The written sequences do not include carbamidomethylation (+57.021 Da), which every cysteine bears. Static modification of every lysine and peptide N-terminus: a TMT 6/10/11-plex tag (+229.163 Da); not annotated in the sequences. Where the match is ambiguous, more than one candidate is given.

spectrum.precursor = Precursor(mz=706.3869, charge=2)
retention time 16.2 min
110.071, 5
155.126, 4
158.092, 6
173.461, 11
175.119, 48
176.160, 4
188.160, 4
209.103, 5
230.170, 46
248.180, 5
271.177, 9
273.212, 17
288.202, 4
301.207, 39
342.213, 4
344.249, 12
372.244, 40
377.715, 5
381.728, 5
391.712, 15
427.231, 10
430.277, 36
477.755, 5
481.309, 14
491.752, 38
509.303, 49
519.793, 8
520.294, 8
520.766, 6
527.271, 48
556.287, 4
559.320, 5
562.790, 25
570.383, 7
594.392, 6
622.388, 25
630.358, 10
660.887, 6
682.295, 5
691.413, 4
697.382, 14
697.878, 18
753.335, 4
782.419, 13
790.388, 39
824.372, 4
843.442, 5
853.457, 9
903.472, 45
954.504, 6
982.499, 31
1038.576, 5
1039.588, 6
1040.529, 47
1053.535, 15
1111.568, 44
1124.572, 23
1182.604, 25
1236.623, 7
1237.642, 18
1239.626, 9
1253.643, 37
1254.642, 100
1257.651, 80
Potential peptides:
1) AAHLCAEAALR (confidence 0.99)
Mods: only the fixed ones | Theoretical neutral mass: 1410.7605 Da | Precursor error: -0.9 ppm | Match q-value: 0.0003 | Residues whose order the peaks leave open: none
Peak identities: {"175.119": "y1", "288.202": "y2", "430.277": "y4", "559.320": "y5", "630.358": "y6", "790.388": "y7", "903.472": "y8", "1040.529": "y9", "520.766": "y9++", "1111.568": "y10", "556.287": "y10++", "301.207": "b1", "372.244": "b2", "509.303": "b3", "622.388": "b4", "782.419": "b5", "391.712": "b5++", "853.457": "b6", "427.231": "b6++", "982.499": "b7", "491.752": "b7++", "1053.535": "b8", "527.271": "b8++", "1124.572": "b9", "562.790": "b9++", "158.092": "y1-NH3", "271.177": "y2-NH3", "342.213": "y3-NH3", "273.212": "a1", "344.249": "a2", "481.309": "a3", "594.392": "a4", "954.504": "a7", "697.382": "p-H2O++", "697.878": "p-NH3++", "209.103": "internal AH", "110.071": "imm H", "230.170": "intact tag"}

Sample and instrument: The sample originates from Homo sapiens. Experimental condition: material: sperm from semen; clinical group: normal. The proteins underwent trypsin digestion. The measurements used Orbitrap Fusion as the mass spectrometer and HCD for fragmentation.